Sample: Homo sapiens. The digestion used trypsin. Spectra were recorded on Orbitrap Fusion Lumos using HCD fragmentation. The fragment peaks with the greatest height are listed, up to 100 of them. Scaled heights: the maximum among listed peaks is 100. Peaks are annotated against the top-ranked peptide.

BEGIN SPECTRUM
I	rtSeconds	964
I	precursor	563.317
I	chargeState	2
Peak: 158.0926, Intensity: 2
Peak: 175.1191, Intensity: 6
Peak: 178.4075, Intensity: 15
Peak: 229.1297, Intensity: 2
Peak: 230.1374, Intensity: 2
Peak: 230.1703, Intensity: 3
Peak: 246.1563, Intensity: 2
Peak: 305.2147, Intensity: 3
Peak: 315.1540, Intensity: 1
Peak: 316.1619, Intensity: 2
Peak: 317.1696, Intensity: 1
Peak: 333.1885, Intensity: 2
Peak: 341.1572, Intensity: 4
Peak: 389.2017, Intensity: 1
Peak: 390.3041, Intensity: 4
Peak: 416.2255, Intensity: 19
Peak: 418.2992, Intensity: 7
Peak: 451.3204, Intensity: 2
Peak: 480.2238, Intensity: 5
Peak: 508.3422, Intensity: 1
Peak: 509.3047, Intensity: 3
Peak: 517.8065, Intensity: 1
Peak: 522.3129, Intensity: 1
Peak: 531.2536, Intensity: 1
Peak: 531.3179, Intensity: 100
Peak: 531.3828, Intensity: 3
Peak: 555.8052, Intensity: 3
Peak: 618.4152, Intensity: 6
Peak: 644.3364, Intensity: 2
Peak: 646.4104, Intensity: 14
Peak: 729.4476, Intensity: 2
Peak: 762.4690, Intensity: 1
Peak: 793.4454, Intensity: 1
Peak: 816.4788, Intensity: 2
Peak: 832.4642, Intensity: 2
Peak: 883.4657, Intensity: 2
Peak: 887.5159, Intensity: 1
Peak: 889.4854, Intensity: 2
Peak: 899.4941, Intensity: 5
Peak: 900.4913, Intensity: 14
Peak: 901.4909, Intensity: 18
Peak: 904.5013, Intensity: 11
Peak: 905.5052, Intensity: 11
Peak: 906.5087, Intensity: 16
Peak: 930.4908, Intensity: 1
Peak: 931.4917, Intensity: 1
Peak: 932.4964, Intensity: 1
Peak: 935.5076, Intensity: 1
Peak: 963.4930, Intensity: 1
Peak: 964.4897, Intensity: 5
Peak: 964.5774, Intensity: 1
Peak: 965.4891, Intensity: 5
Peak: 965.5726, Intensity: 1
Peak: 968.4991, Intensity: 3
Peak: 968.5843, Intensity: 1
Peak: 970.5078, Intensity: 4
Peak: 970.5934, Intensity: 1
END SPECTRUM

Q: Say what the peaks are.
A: 158.0926 y1-NH3 | 175.1191 y1 | 229.1297 y2-NH3 | 246.1563 y2 | 305.2147 whole tag | 316.1619 y3-NH3 | 333.1885 y3 | 390.3041 a1 | 416.2255 y4-CH4SO | 418.2992 b1 | 480.2238 y4 | 531.2536 y5-CH4SO | 531.3179 prec-CH4SO^2+ | 531.3828 b2 | 618.4152 a3 | 644.3364 y6-CH4SO | 646.4104 b3 | 729.4476 b4-CH4SO | 793.4454 b4 | 816.4788 b5-CH4SO | 887.5159 b6-CH4SO

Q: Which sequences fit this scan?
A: (tmtpro)-ILDM(ox)SAR (prob. 0.99)

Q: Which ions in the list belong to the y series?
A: y1, y2, y3 and y4.

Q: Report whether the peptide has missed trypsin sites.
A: No site was missed.

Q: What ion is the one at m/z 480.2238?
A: Ion: y4. m/z: 480.2238. Corresponds to the last 4 residues (MSAR), charge 1+.

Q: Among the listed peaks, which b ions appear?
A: b1, b2, b3 and b4.